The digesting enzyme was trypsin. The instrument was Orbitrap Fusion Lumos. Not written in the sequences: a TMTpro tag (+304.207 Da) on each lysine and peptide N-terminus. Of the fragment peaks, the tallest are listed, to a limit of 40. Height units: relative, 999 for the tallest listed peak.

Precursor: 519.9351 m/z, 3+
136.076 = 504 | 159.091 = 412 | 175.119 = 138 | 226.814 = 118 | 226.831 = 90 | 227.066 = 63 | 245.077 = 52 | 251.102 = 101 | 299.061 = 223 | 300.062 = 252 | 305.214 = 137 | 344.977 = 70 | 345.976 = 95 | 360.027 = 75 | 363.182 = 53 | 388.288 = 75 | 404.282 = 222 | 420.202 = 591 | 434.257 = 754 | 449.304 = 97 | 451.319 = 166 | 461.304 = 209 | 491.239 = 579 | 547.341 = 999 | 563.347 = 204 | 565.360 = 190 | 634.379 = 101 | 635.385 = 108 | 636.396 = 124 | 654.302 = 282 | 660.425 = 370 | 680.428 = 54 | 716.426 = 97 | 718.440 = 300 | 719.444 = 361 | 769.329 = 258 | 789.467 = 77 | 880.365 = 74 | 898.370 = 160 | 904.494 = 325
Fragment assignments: y1+ (175.119), y3+ (363.182), y4+ (420.202), y5+ (491.239), y6+ (654.302), y7+ (769.329), y8+ (898.370), b1+ (434.257), b2+ (547.341), b3+ (660.425), b4+ (789.467), b5+ (904.494), y8-H2O+ (880.365), int. ED-H2O (227.066), int. ED (245.077), Y immonium (136.076), tag ion (305.214)
Candidate peptides:
* EILEDYAGGMR (99%)
Monoisotopic mass: 1556.7829 Da; Matched intensity: 59%; Cleavages seen: 9 of 10; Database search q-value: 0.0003; Order not fixed by the main ion series: G9-M10